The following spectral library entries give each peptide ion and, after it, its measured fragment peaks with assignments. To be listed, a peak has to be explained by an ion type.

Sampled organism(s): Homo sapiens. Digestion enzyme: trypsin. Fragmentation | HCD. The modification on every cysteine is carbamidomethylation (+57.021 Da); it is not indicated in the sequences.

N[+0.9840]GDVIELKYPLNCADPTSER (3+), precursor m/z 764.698
136.075 16 Imm-Y
145.061 5 a2
173.056 21 b2
175.119 17 y1
183.149 9 internal PL-28
185.165 6 internal VI-28
187.108 12 internal DV-28
211.144 6 internal PL
213.160 4 internal VI
215.102 4 internal DV
215.139 9 internal IE-28
242.186 16 internal LK
243.133 18 internal IE
270.072 6 b3-18
275.081 4 internal NC
288.082 100 b3
356.217 4 internal IEL
359.156 36 a4
387.151 29 b4
391.193 6 y3
405.248 6 internal LKY
472.242 8 a5
500.234 7 b5
534.292 13 internal ELKY
572.270 5 y5-17
589.294 100 y5
630.284 9 y11(2+)
671.286 6 internal PLNCAD
704.318 16 y6
711.821 4 y12(2+)
742.356 4 b7
775.357 14 y7
935.389 13 y8
1033.515 6 b9
1049.437 13 y9
1259.568 45 y11
1422.631 12 y12
Probability correct: 0.99